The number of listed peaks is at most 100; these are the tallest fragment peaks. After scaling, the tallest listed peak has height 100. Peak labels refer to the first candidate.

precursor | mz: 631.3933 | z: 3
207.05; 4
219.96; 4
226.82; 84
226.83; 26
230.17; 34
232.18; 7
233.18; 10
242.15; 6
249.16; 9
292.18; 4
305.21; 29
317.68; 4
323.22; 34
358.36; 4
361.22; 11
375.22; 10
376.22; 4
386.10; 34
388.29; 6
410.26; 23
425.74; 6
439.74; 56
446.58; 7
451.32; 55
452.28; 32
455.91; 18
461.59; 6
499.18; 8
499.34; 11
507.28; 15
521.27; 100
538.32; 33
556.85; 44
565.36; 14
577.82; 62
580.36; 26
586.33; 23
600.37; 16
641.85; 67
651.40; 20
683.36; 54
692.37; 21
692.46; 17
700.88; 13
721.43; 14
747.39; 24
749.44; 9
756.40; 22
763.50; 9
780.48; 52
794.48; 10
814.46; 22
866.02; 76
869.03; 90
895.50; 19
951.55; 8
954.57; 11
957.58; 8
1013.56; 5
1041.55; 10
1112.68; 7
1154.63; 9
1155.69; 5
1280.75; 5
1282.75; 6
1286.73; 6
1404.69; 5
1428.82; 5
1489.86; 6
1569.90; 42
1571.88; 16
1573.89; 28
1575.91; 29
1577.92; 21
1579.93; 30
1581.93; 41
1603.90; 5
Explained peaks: 451.32 [y1 +K[+304.2071]], 580.36 [y2 +E], 780.48 [y4 +SI], 895.50 [y5 +D], 452.28 [b1 +[+304.2071]-F], 565.36 [b2 +L], 499.34 [b3 2+ +K[+304.2071]], 1112.68 [b4 +D], 556.85 [b4 2+], 600.37 [b5 2+ +S], 721.43 [b7 2+ +IE], 439.74 [y5-NH3 2+], 305.21 [whole tag]
Best match: [+304.2071]-FLK[+304.2071]DSIEK[+304.2071]
P(correct): 0.99
Modified residues: a TMTpro tag on the N-terminus, a TMTpro tag on K3 and a TMTpro tag on K8; Theoretical neutral mass: 1891.1600 Da; Error: -1.0 ppm; Explained intensity: 22%; Cleavages seen: 7 of 7; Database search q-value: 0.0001; Source protein: Survival protein SurA (surA, Q6MRQ7); Protein's organism: Bdellovibrio bacteriovorus; Stretches of unproven order: none

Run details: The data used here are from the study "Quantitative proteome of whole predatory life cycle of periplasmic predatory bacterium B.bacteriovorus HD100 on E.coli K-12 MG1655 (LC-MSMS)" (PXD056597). Source species: Bdellovibrio bacteriovorus HD100. The sample: strain: HD100 and K-12 MG1655; material: cell pellet; genotype: wild type; medium: Ca/HEPES buffer. Proteins were cut into peptides with trypsin. The mass spectrometer used for acquisition was Orbitrap Fusion Lumos.